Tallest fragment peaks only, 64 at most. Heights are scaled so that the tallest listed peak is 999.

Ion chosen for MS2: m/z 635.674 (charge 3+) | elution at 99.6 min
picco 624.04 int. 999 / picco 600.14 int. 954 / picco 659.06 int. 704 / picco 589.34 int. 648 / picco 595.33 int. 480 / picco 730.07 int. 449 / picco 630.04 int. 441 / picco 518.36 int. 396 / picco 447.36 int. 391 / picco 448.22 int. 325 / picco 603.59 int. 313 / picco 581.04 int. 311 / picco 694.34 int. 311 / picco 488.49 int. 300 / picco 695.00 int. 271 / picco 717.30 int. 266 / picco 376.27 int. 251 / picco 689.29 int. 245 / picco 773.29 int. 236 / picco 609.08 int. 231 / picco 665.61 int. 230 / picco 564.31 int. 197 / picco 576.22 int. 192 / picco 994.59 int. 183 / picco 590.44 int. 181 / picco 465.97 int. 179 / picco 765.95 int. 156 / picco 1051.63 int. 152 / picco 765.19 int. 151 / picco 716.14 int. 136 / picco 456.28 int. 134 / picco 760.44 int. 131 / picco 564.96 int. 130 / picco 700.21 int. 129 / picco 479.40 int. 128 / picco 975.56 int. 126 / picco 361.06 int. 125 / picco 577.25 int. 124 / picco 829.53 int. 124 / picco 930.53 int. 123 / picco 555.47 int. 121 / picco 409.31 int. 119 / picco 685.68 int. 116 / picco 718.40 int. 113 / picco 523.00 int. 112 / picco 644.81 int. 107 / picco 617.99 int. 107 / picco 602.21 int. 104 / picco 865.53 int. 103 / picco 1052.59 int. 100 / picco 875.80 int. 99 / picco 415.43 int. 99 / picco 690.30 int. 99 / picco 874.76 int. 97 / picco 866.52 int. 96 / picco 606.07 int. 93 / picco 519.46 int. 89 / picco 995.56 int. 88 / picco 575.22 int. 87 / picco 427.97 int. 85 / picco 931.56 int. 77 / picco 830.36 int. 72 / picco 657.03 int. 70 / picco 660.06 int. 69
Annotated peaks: 361.06 y3, 523.00 b7²⁺, 576.22 y5, 589.34 a3, 595.33 y11²⁺, 609.08 b9²⁺, 630.04 prec-H2O³⁺, 644.81 y12²⁺, 665.61 b10²⁺, 689.29 y6, 690.30 y6+i, 760.44 y7, 829.53 b5, 830.36 b5+i
Candidates, best first:
#1 (+229.16)-C(+57.02)LNVLQSTALQSGER (0.99)
Calculated monoisotopic mass: 1903.9989 Da
Bond coverage: 8 of 14
Protein match: Replication factor C subunit 5 (PAPYR_3761, A0ABQ8ULH6)
Organism: Paratrimastix pyriformis
Order not shown by the fragments: C1-N3, Q6-S7, Q11-S12, G13-R15

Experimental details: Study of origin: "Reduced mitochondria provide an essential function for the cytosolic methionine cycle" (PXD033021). The specimen is from Paratrimastix pyriformis. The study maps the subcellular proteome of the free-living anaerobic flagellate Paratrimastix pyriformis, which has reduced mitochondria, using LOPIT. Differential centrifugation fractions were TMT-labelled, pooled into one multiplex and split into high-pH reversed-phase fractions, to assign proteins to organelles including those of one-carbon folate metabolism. Proteins were cut into peptides with trypsin. The peptide ions were fragmented by CID; the mass spectrometer was Orbitrap Fusion. Fragment tolerance: 0.5 m/z.